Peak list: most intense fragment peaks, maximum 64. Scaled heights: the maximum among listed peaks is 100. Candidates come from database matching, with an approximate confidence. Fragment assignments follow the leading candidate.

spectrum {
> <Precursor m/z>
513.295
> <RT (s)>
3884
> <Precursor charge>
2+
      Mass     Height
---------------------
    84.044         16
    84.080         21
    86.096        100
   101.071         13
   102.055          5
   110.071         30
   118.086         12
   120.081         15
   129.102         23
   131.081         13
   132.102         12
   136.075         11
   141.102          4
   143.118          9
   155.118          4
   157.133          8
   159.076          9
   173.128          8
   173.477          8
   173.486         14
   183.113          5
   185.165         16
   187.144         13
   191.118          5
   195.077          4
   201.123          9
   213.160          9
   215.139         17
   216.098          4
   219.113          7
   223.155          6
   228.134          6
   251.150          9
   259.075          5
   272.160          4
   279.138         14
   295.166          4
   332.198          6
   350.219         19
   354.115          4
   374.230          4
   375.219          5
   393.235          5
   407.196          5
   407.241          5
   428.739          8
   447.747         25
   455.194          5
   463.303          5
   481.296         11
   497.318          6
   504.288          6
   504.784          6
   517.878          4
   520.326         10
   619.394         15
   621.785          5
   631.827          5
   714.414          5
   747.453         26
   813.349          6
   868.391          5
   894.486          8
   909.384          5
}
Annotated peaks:
- 132.102: y1
- 279.138: y2
- 407.196: y3
- 213.160: b2
- 350.219: b3
- 463.303: b4
- 520.326: b5
- 619.394: b6
- 747.453: b7
- 374.230: b7++
- 894.486: b8
- 447.747: b8++
- 215.139: y2-CH4SO
- 185.165: a2
- 481.296: precursor-CH4SO++
- 504.288: precursor-H2O++
- 504.784: precursor-NH3++
- 223.155: int LH-CO
- 228.134: int VQ
- 251.150: int LH
- 407.241: int HLGV
- 84.044: Imm-Q-NH3
- 86.096: Imm-L/I
- 101.071: Imm-Q
- 110.071: Imm-H
Interpretation: VLHLGVQM(ox)L
Confidence: 99%
Modifications: oxidation on M8 | Chemical formula: C46H80N12O12S | Calculated mass: 1024.5739 Da | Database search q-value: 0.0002 | Organism: Homo sapiens

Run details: Species: Homo sapiens. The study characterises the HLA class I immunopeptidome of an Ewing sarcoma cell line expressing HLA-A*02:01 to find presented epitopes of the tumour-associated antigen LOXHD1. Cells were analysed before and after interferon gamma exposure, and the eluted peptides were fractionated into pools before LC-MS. Sample details: run type: fraction series; strain: SK-N-MC expressing HLA-A*02:01; material: cells; health: Ewing sarcoma; treatment: interferon gamma; dose: 100 IU/mL; time: 24 h; extract: HLA class I peptides (bb7.2 immunoprecipitation); fraction: 9. No protease digestion was performed before the peptides were measured. Precursors were fragmented using HCD; instrument: Orbitrap Fusion.